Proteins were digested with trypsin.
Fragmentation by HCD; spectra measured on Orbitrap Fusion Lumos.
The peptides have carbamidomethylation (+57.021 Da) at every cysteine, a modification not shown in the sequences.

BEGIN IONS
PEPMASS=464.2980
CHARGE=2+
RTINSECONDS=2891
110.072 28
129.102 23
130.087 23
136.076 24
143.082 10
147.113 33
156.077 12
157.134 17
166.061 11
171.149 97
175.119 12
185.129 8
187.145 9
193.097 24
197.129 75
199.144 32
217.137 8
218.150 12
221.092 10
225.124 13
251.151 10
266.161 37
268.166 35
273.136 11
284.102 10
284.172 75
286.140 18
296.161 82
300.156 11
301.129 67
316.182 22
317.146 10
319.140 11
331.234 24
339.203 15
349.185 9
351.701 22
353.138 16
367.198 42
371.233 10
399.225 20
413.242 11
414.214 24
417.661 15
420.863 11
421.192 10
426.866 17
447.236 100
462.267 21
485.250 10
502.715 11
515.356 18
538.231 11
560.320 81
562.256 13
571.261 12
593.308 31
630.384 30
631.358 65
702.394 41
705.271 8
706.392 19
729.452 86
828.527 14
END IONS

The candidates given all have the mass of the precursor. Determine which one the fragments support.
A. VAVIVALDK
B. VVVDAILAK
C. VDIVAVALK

Answer: B

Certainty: near certain, 99%
Identified fragments: 147.113 y1, 218.150 y2, 331.234 y3, 515.356 y5, 630.384 y6, 729.452 y7, 828.527 y8, 199.144 b2, 413.242 b4, 129.102 y1-H2O, 130.087 y1-NH3, 171.149 a2, 286.140 internal VDA, 300.156 internal DAI, 399.225 internal VDAI